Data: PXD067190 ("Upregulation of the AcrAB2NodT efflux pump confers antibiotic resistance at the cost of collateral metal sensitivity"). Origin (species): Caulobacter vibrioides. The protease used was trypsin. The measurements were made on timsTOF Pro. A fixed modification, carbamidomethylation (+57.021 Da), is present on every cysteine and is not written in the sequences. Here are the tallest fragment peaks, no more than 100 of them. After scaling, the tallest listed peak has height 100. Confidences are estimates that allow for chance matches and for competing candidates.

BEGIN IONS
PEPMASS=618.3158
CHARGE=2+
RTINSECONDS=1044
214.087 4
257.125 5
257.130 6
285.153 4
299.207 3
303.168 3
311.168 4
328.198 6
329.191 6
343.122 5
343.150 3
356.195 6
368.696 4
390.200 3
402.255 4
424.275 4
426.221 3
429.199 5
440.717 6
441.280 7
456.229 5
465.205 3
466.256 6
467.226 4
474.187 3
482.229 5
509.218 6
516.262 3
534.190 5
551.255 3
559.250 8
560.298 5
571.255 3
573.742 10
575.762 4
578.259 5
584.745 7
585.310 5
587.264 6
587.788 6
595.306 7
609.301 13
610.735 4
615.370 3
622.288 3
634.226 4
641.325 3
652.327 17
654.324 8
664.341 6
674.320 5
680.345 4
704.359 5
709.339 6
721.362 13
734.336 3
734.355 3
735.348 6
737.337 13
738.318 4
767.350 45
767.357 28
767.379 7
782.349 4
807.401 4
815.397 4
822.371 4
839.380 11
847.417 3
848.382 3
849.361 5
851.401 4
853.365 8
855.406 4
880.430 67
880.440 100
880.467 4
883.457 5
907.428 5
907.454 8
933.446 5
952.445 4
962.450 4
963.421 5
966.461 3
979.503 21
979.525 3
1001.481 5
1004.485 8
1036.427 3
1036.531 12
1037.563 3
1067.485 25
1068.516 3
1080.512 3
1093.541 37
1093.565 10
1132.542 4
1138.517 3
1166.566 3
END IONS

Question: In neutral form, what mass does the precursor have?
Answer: 1234.617 Da, which is the difference m/z − 1.00728 multiplied by 2.

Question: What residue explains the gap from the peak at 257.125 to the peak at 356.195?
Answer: The difference is 99.070, which corresponds to valine (V), residue mass 99.068.

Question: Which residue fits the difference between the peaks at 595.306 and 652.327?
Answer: That is a gap of 57.021, so it matches glycine (G) (residue mass 57.021).

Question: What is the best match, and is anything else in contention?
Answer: AAGGVLDGETAFK
ID confidence: very strong
Other contenders: n/a

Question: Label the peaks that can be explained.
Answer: 257.125: b4, 285.153: internal AGGV, 328.198: a5, 356.195: b5, 440.717: y8^2, 595.306: y5, 609.301: precursor-H2O^2, 641.325: b8, 652.327: y6, 767.357: y7, 880.440: y8, 979.503: y9, 1036.531: y10, 1093.541: y11

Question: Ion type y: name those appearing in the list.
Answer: y5, y6, y7, y8, y9, y10 and y11.

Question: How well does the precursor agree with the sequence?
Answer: The calculated m/z is 618.3170, so the error is -1.9 ppm.

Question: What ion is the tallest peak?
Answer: Ion y8 is the peak at m/z 880.440: the last 8 residues (LDGETAFK), charge 1+.

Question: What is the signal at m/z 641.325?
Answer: The identity of the m/z 641.325 peak is b8: the first 8 residues (AAGGVLDG), charge 1+.